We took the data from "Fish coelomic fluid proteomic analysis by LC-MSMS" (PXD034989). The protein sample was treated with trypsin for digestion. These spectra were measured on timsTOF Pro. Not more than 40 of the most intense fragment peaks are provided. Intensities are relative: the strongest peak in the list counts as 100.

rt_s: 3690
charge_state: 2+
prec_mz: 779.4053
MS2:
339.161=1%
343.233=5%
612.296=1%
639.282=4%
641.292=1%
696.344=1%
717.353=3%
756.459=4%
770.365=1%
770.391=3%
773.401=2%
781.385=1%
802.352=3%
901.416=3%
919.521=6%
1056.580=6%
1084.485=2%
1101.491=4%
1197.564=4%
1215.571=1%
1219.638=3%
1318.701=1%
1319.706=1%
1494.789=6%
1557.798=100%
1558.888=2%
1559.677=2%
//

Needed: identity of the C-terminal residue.
K, that is, lysine.

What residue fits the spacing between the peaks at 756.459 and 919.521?
A difference of 163.062 is observed; it matches tyrosine (Y), residue mass 163.063.

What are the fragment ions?
y3 +PVK (343.233) | y7 (756.459) | y8 +Y (919.521) | y9 +H (1056.580) | y10 +Y (1219.638) | y11 +V (1318.701) | b3 +(pyro)-QQV (339.161) | b5 +YH (639.282) | b6 +Y (802.352) | b7 +V (901.416) | b10 +NSL (1215.571) | b9-H2O (1084.485) | b10-H2O (1197.564) | precursor-H2O++ (770.391) | precursor (1557.798) | y11 13C (1319.706)

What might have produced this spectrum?
(pyro)-QQVYHYVNSLPVK
Probability: 0.99
Next best: n/a

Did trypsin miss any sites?
No.

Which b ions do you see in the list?
b3, b5, b6, b7 and b10.